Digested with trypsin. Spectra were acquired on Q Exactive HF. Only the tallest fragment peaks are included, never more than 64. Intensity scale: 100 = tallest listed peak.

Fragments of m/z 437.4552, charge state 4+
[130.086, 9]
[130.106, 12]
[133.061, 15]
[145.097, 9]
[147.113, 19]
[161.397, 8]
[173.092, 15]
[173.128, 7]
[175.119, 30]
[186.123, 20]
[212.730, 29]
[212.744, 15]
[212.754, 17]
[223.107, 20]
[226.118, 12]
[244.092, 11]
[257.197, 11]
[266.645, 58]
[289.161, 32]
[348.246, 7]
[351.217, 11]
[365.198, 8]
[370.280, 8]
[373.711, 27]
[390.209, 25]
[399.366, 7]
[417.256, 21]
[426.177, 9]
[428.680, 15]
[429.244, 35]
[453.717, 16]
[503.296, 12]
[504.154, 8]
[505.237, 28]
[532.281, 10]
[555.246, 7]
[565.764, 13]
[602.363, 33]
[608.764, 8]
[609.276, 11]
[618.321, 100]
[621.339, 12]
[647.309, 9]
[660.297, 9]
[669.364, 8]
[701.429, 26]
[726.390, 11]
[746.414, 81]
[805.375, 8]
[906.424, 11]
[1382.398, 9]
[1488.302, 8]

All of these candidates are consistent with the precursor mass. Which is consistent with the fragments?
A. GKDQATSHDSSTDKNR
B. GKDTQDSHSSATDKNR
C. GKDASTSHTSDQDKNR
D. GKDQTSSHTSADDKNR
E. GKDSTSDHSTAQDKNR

D: GKDQTSSHTSADDKNR.

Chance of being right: 99%
Peak assignments:
y1: 175.119
y2: 289.161
y3: 417.256
y4: 532.281
y4++: 266.645
y5: 647.309
y7: 805.375
y8: 906.424
y8++: 453.717
y10++: 565.764
y11++: 609.276
b2: 186.123